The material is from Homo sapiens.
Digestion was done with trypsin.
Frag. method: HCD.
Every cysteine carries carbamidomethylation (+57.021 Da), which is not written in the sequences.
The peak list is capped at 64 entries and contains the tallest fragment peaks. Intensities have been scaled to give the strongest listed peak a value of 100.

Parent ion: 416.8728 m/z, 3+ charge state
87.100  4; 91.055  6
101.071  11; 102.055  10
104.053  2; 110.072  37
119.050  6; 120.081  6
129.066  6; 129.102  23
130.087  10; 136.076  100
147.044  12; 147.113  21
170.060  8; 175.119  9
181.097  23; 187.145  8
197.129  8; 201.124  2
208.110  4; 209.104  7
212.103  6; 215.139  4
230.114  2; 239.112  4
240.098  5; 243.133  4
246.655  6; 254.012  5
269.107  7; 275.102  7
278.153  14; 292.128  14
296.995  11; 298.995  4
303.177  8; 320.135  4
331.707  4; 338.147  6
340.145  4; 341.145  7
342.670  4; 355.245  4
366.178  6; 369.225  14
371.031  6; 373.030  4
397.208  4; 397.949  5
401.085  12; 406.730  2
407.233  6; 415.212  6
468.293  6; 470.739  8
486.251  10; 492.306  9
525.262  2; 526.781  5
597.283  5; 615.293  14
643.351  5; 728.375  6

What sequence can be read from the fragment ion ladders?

Precursor m/z 416.8728, charge 3+, neutral mass 1247.597 Da.

y ions read from the C-terminal end; the starting point is water plus a proton (19.018):
y1 147.113: +128.095 = K
y2 278.153: +131.040 = M
y3 415.212: +137.059 = H
y4 486.251: +71.039 = A
y5 615.293: +129.042 = E
y6 728.375: +113.082 = L/I
Final y -> MH+: 520.23 = a gap, left open

Sequence with mass gaps: [520.23]LEAHMK. Read L as L or I.

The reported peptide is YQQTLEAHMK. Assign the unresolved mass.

YQQT accounts for the 520.23 gap (calc. 520.228).
Its calculated mass is 1247.597 Da, and the precursor gives 1247.597.

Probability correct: 99%
Peak annotations:
Imm-Y: 136.076
Imm-H: 110.072
y1-H2O: 129.102
y1: 147.113
y5: 615.293
y2: 278.153
b2: 292.128
Imm-Q: 101.071
Imm-E: 102.055
y1-NH3: 130.087
y4: 486.251
internal TL-H2O: 197.129
internal TL-CO: 187.145
b2-NH3: 275.102
internal HM: 269.107
internal AH: 209.104
internal EAH: 338.147
internal QT-H2O: 212.103
y6: 728.375
y3: 415.212
y5-H2O: 597.283
internal TL: 215.139
internal AHM: 340.145
internal EAH-H2O: 320.135
y3^2: 208.110
internal LE: 243.133
Imm-M: 104.053
internal QT: 230.114